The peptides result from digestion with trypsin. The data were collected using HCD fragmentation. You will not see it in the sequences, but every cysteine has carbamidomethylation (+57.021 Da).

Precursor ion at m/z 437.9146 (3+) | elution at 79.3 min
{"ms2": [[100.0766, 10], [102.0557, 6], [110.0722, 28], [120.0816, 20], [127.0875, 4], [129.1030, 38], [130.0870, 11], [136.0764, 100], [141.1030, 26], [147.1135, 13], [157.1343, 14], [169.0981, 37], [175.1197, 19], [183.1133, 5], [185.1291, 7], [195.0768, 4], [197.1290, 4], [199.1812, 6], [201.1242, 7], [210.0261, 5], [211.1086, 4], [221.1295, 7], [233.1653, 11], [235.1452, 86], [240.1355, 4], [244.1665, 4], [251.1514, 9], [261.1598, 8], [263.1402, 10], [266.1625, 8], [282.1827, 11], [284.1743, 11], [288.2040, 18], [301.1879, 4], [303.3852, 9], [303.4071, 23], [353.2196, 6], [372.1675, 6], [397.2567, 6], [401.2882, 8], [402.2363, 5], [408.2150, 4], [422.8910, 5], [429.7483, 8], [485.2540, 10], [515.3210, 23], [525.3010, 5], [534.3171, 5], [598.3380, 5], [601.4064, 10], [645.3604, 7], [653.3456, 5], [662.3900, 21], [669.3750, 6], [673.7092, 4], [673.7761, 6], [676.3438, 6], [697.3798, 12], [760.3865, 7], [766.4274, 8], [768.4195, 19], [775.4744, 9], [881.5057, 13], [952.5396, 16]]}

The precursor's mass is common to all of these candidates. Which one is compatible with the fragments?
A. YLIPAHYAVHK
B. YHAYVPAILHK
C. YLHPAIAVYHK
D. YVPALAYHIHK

D. Matching the b and y ions to the spectrum gives 2 for A, 4 for B, 3 for C and 10 for D.

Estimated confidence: 0.99
Labelled peaks: 110.0722 (immonium H), 129.1030 (y1-H2O), 130.0870 (y1-NH3), 136.0764 (immonium Y), 141.1030 (PA-CO internal), 147.1135 (y1), 157.1343 (AL-CO internal), 169.0981 (PA internal), 185.1291 (AL internal), 197.1290 (VP internal), 235.1452 (a2), 251.1514 (HI internal), 263.1402 (b2), 266.1625 (y2-H2O), 282.1827 (PAL internal), 284.1743 (y2), 353.2196 (PALA internal), 372.1675 (AYH internal), 397.2567 (y3), 485.2540 (LAYH internal), 525.3010 (y9²⁺), 534.3171 (y4), 653.3456 (PALAYH internal), 697.3798 (y5), 768.4195 (y6), 881.5057 (y7), 952.5396 (y8)